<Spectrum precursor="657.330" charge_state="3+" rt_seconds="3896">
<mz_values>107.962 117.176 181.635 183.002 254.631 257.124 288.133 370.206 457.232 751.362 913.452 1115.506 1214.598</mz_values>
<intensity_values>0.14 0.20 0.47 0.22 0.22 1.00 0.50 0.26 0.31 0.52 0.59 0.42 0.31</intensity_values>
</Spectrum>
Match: AGQIVTWVSDPM(ox)HGNTIK (high)
PTMs: oxidation on M12; Calculated monoisotopic mass: 1968.9727 Da; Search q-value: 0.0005; Residues whose order the peaks leave open: A1-Q3, T6-W7, S9-D10, P11-K18
Assigned peaks: {"913.452": "y8", "457.232": "y8++", "1115.506": "y10 +SD", "1214.598": "y11 +V", "751.362": "y13++ +TW", "257.124": "b3 +AGQ", "370.206": "b4 +I", "288.133": "internal-TW"}

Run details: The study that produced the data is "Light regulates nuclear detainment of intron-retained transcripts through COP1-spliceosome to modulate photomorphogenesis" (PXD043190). The sample was obtained from Arabidopsis thaliana. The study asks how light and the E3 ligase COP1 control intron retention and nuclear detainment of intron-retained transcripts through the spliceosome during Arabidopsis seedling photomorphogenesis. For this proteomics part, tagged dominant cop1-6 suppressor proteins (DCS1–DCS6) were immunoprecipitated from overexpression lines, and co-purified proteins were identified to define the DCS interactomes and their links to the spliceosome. Conditions of this sample: genotype: DCS3 overexpression (HA tag); treatment: immunoprecipitation bait DCS3 (HA tag). Enzymatic digestion was performed using trypsin. Spectra from Orbitrap Fusion, fragmentation method HCD.